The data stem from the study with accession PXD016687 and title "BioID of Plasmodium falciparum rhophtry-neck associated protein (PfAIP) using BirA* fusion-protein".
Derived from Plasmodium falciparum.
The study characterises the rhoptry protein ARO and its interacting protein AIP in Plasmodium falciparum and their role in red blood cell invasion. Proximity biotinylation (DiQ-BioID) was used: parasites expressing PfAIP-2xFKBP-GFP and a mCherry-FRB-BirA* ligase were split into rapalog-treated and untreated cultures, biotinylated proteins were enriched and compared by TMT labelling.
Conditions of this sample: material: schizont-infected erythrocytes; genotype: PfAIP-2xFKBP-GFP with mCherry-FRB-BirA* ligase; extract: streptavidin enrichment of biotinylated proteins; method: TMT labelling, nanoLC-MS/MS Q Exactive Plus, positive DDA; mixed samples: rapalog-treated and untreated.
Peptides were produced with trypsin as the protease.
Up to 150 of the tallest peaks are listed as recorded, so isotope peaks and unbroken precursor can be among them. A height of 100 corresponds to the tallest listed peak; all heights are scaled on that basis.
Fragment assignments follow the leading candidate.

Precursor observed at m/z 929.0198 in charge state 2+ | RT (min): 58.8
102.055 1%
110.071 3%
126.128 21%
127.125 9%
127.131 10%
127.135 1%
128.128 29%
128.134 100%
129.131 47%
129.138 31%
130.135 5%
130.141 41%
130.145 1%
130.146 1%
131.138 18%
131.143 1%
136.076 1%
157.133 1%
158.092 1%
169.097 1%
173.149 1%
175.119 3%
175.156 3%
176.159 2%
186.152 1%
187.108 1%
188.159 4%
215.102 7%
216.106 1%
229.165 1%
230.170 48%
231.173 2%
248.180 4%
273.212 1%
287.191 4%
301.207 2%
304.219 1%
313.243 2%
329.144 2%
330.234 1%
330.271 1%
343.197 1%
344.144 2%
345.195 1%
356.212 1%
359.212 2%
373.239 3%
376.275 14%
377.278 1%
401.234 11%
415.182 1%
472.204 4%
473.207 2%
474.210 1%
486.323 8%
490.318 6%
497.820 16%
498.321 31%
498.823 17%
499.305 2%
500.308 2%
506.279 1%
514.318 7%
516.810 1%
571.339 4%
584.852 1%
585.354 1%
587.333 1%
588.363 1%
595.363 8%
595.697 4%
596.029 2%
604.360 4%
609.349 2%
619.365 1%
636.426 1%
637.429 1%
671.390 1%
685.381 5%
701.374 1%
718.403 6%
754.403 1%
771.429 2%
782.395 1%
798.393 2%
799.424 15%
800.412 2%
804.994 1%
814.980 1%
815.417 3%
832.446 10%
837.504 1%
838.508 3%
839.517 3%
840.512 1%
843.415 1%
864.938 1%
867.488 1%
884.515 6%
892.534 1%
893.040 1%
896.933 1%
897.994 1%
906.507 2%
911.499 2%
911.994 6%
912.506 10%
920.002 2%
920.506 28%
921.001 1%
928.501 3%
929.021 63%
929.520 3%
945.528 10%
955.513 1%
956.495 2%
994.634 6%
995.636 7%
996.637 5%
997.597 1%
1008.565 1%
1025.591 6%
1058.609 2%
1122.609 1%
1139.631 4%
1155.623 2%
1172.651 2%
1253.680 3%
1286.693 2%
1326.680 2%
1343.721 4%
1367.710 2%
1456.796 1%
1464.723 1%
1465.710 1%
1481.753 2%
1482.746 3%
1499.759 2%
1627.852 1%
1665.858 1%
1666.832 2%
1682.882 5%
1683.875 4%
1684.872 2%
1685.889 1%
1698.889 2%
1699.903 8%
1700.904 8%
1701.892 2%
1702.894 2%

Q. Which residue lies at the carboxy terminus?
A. Lysine, written K.

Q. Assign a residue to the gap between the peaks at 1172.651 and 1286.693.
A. Taking the difference yields 114.042, in agreement with asparagine (N), residue mass 114.043.

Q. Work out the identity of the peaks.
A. 128.134 = tag reporter, 929.021 = precursor++, 230.170 = whole tag, 129.131 = tag reporter, 130.141 = tag reporter, 129.138 = tag reporter, 128.128 = tag reporter, 920.506 = precursor-NH3++, 126.128 = tag reporter, 131.138 = tag reporter, 799.424 = b6, 376.275 = y1, 401.234 = b2, 912.506 = b7, 832.446 = y5, 945.528 = y6, 127.131 = tag reporter, 127.125 = tag reporter, 486.323 = a3, 514.318 = b3, 1025.591 = b8, 490.318 = y2, 718.403 = y4, 884.515 = a7, 685.381 = b5, 130.135 = tag reporter, 287.191 = b1, 571.339 = b4, 604.360 = y3, 1139.631 = b9, 1343.721 = y10, 929.520 = precursor++ iso1, 815.417 = y5-NH3, 373.239 = a2, 1253.680 = b10, 1482.746 = b12 iso1, 1172.651 = y8, 1058.609 = y7, 1481.753 = b12, 1367.710 = b11, 231.173 = whole tag iso1, 1155.623 = y8-NH3, 771.429 = a6, 1286.693 = y9, 587.333 = y3-NH3, 701.374 = y4-NH3, 782.395 = b6-NH3, 130.146 = tag reporter, 1464.723 = b12-NH3, 377.278 = y1 iso1, 997.597 = a8, 1008.565 = b8-NH3, 131.143 = tag reporter, 127.135 = tag reporter, 130.145 = tag reporter, 1122.609 = b9-NH3, 921.001 = precursor-NH3++ iso1, 1456.796 = y11

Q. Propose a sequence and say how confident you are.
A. [+229.1629]-GNLGNNILNNNNK[+229.1629]
Reliability: very high

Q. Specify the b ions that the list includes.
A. b1, b2, b3, b4, b5, b6, b7, b8, b9, b10, b11 and b12.

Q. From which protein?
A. RNA helicase (A7U5W6), residues 29 to 41.